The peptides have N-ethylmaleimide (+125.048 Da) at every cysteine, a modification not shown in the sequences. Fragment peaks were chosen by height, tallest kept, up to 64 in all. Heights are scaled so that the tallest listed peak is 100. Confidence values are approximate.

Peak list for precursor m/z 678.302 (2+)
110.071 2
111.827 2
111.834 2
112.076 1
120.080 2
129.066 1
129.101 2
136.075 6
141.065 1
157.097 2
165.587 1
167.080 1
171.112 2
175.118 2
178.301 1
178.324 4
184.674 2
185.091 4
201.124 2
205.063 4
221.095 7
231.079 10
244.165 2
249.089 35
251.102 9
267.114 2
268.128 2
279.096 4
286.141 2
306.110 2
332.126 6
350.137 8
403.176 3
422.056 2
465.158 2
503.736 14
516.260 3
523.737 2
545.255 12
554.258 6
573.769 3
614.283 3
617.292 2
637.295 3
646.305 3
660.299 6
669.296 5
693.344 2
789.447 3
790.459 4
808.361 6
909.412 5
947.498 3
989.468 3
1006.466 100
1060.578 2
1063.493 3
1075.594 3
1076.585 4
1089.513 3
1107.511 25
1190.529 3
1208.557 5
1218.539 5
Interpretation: M(ox)TTPTEYLCR
Confidence: 0.99
Modifications: oxidation on M1
Formula: C57H90N14O20S2
Theoretical neutral mass: 1354.5897 Da
Backbone bonds with an ion: 8 of 9
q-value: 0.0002
Neutral mass: 1354.589 Da
Peak annotations: [(136.075, "Imm-Y"), (175.118, "y1"), (185.091, "b2-CH4SO"), (221.095, "a2"), (231.079, "b2-H2O"), (249.089, "b2"), (286.141, "b3-CH4SO"), (332.126, "b3-H2O"), (350.137, "b3"), (403.176, "y2"), (503.736, "y7^2"), (516.260, "y3"), (545.255, "y8-H2O^2"), (554.258, "y8^2"), (646.305, "prec-CH4SO^2"), (669.296, "prec-H2O^2"), (808.361, "y5"), (909.412, "y6"), (1006.466, "y7"), (1107.511, "y8"), (1208.557, "y9")]

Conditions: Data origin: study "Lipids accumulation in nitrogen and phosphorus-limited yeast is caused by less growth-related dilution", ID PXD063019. Species in the dataset: Yarrowia lipolytica and Rhodotorula toruloides. Conditions of this sample: strain: IFO0880; material: cells; method: label-free data-dependent acquisition, Orbitrap Fusion Lumos. The digest was prepared with trypsin. The experiment used HCD for fragmentation.